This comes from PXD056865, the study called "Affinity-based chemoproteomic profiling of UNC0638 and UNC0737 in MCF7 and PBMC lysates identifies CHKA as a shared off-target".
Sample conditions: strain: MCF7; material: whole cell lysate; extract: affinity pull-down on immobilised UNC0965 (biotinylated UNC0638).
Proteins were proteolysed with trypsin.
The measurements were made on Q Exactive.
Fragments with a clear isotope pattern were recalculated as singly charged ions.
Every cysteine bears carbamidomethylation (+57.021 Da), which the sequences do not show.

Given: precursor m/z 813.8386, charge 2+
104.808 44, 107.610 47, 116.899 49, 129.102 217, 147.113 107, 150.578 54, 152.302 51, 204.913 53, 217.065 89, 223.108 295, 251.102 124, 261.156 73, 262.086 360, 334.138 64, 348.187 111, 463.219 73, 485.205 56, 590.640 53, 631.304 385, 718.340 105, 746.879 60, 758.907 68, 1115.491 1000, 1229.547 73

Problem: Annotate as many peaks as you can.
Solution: y1-H2O 129.102, y1 147.113, a2 223.108, b2 251.102, y2 261.156, M(ox)N internal 262.086, b3-CH4SO 334.138, y3 348.187, y4 463.219, y6 631.304, y7 718.340, y11 1115.491, y12 1229.547

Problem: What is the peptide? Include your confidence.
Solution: SYM(ox)NPGDQSPADSNK
Confidence: secure

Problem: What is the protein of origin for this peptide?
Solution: Transcription factor AP-2 gamma (TFAP2C, Q92754), residues 426 to 440.

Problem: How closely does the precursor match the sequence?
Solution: The calculated m/z equals 813.8387; accordingly, the error equals -0.1 ppm.